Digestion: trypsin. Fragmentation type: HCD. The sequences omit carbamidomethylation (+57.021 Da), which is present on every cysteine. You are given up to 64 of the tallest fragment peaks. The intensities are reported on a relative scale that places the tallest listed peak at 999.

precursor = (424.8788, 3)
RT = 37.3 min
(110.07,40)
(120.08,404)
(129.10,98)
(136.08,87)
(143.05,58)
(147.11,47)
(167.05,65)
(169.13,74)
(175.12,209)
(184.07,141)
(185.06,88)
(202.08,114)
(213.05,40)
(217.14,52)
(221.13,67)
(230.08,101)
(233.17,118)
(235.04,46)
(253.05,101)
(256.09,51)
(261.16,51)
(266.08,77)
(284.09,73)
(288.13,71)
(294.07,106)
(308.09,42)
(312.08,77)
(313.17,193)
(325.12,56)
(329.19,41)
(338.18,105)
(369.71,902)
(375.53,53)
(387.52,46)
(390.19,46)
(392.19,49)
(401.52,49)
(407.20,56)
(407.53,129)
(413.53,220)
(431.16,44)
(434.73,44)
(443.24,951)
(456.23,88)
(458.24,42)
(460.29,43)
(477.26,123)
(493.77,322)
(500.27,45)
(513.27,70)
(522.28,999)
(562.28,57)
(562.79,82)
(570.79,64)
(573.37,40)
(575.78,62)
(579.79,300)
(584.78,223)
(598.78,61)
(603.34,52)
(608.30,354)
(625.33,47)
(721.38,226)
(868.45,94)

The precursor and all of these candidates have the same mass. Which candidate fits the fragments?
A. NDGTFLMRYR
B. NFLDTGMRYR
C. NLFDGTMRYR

A
The b and y ions that match come to 10 for A, 5 for B and 5 for C.

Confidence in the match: 99%
Identified fragments: 522.28 (y8²⁺), 443.24 (y6²⁺), 369.71 (y5²⁺), 120.08 (immonium F), 608.30 (y4-NH3), 493.77 (y7²⁺), 579.79 (y9²⁺), 721.38 (y5-NH3), 175.12 (y1), 313.17 (y4²⁺), 477.26 (y3-NH3), 233.17 (FL-CO internal), 202.08 (a2), 338.18 (y2), 230.08 (b2), 868.45 (y6-NH3), 136.08 (immonium Y), 513.27 (y8-H2O²⁺), 570.79 (y9-H2O²⁺), 261.16 (FL internal), 625.33 (y4), 434.73 (y6-NH3²⁺), 213.05 (b2-NH3)